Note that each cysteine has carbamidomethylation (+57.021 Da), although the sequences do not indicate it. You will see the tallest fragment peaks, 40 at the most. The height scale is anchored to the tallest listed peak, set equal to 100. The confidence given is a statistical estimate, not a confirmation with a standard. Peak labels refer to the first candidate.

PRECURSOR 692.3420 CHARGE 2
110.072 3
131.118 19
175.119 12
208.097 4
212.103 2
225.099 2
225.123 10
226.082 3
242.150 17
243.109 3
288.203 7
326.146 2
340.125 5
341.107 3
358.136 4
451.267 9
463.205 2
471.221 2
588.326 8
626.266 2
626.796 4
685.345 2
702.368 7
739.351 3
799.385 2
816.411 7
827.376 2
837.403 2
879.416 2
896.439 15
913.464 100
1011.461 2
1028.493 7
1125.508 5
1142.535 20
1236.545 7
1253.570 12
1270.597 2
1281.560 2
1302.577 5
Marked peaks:
m/z 175.119: y1 +R
m/z 288.203: y2 +L
m/z 451.267: y3 +Y
m/z 588.326: y4 +H
m/z 702.368: y5 +N
m/z 816.411: y6 +N
m/z 913.464: y7 +P
m/z 1028.493: y8 +D
m/z 1142.535: y9 +N
m/z 1270.597: y10 +Q
m/z 242.150: b2 +IQ
m/z 471.221: b4 +ND
m/z 685.345: y5-NH3
m/z 799.385: y6-NH3
m/z 896.439: y7-NH3
m/z 1011.461: y8-NH3
m/z 1125.508: y9-NH3
m/z 1253.570: y10-NH3
m/z 626.796: y10-H2O 2+
m/z 225.123: b2-NH3
m/z 212.103: internal PN
m/z 243.109: internal QN
m/z 326.146: internal PNN
m/z 358.136: internal QND
m/z 463.205: internal PNNH
m/z 626.266: internal PNNHY
m/z 739.351: internal PNNHYL
m/z 110.072: immonium H
Possible peptides: {"IQNDPNNHYLR": 0.99}
Error: +0.2 ppm
Explained intensity: 83%
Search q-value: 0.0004
Stretches of unproven order: none

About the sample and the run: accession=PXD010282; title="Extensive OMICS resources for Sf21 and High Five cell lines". Organisms in this study: Spodoptera frugiperda and Trichoplusia ni. Sample details: strain: Sf21; material: cells; extract: tryptic peptides, high pH reversed-phase prefractionated; method: MaxQuant Andromeda peak list, HCD FTMS. enzyme=trypsin. Fragments with a clear isotope pattern were recalculated as singly charged ions.